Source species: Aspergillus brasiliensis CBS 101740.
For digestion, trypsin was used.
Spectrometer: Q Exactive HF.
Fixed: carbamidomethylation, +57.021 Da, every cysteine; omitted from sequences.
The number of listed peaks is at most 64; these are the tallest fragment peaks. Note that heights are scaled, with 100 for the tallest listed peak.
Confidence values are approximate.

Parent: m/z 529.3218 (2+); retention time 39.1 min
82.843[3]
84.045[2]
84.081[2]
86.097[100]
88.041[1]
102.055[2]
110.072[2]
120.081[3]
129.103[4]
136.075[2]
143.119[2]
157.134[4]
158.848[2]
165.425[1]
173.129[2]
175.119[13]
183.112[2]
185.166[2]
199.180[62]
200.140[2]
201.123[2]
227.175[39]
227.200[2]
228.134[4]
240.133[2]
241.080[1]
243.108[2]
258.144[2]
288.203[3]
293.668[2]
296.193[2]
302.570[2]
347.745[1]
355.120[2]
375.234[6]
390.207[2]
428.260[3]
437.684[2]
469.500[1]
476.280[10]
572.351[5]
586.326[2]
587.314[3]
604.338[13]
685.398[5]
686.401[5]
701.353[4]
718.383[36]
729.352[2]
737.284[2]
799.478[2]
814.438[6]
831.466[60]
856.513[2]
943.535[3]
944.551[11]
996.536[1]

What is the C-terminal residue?
Arginine, i.e. R.

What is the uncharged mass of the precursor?
The value is 1056.629 Da, the product of (m/z − 1.00728) and 2.

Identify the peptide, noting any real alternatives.
ILLNQTSLR
Posterior probability: 99%
Lower-ranked matches: -

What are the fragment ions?
| m/z | ion |
|---|---|
| 84.05 | Q-NH3 immonium |
| 86.10 | L/I immonium |
| 173.13 | internal SL-CO |
| 175.12 | y(1) |
| 183.11 | internal SL-H2O |
| 199.18 | a(2) |
| 200.14 | internal LN-CO |
| 201.12 | internal SL |
| 227.18 | b(2) |
| 228.13 | internal LN |
| 243.11 | internal NQ |
| 288.20 | y(2) |
| 293.67 | y(5)-H2O++ |
| 375.23 | y(3) |
| 476.28 | y(4) |
| 586.33 | y(5)-H2O |
| 587.31 | y(5)-NH3 |
| 604.34 | y(5) |
| 701.35 | y(6)-NH3 |
| 718.38 | y(6) |
| 814.44 | y(7)-NH3 |
| 831.47 | y(7) |
| 944.55 | y(8) |

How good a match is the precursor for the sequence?
The mass error is -0.1 ppm, as the calculated m/z is 529.3218.

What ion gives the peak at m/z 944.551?
The ion y(8) accounts for m/z 944.551: the last 8 residues (LLNQTSLR), charge 1+.

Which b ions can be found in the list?
b2.